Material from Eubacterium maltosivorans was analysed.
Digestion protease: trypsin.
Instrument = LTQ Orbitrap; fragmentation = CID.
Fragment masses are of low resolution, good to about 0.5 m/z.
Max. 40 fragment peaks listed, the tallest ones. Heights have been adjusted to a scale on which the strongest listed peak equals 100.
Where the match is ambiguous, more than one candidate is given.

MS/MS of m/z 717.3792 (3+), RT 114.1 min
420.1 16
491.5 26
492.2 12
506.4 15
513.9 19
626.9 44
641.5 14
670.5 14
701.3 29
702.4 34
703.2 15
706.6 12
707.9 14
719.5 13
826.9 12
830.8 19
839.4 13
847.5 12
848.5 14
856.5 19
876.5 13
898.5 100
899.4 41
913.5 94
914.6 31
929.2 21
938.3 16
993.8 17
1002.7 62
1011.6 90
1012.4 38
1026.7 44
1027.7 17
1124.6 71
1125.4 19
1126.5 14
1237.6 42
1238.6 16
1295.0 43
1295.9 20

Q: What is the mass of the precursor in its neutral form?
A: Mass (neutral) 2149.116 Da, computed as (m/z − 1.00728) × 3.

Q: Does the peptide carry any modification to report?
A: No modification to report.

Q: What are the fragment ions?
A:
- y_5, 491.5
- y_7 +PM, 719.5
- y_8 +H, 856.5
- y_9 +G, 913.5
- y_10 +L, 1026.7
- y_10^2, 513.9
- y_12^2 +LI, 626.9
- b_6, 670.5
- b_8 +LD, 898.5
- b_9 +L, 1011.6
- b_9^2, 506.4
- b_10 +I, 1124.6
- b_11 +L, 1237.6
- b_12 +G, 1295.0
- b_15^2 +HPM, 830.8
- b_18^2 +AGS, 938.3
- b_19^2 +E, 1002.7
- y_7-H2O, 701.3
- y_8-NH3, 839.4
- b_18-H2O^2, 929.2
- b_8 13C, 899.4
- y_9 13C, 914.6
- y_10 13C, 1027.7
- b_10 13C, 1125.4
- b_11 13C, 1238.6
- b_12 13C, 1295.9

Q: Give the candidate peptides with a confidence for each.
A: GVLREDLDLILGHPMAGSEK - 0.99

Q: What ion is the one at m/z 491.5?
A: mz=491.5; ion=y_5; description=the last 5 residues (AGSEK), charge 1+

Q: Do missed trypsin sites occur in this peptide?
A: 1 (after R4).

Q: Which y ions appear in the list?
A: y5, y7, y8, y9, y10 and y12.

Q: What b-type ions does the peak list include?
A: b6, b8, b9, b10, b11, b12, b15, b18 and b19.